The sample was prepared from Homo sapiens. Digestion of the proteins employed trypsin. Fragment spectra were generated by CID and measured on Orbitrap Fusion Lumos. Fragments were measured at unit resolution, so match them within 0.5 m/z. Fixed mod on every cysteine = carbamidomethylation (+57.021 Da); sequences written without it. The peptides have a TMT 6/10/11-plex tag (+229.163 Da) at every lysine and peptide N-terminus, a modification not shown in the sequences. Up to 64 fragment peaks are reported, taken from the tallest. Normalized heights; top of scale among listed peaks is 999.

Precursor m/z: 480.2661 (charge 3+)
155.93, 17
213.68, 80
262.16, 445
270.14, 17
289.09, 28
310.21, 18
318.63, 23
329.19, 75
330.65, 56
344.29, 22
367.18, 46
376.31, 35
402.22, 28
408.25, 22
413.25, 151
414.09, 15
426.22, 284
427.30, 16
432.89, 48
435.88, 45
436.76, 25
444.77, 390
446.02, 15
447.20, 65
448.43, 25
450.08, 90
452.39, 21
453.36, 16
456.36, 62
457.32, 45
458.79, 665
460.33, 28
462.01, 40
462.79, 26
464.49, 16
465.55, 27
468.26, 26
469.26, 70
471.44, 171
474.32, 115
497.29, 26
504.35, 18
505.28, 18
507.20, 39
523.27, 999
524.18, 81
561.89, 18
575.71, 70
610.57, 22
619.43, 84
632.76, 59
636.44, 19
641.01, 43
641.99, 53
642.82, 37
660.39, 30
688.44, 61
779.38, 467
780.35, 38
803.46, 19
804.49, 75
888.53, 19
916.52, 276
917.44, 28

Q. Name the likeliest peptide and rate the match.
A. LLYCHPPPGR
ID confidence: near certain, 99%

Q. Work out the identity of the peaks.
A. y5 (523.27), b5++ (458.79), b4 (779.38), y5++ (262.16), y4 (426.22), b5 (916.52), parent-H2O+++ (474.32), b5-H2O++ (450.08), b3 (619.43), y5 isotope (524.18), y4++ (213.68), y3 (329.19), b2 (456.36), b9++ (632.76), y6++ (330.65), b6++ (507.20), b4 isotope (780.35), y6 (660.39), b5 isotope (917.44), y4-H2O (408.25), y4 isotope (427.30)

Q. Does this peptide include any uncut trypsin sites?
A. It has none.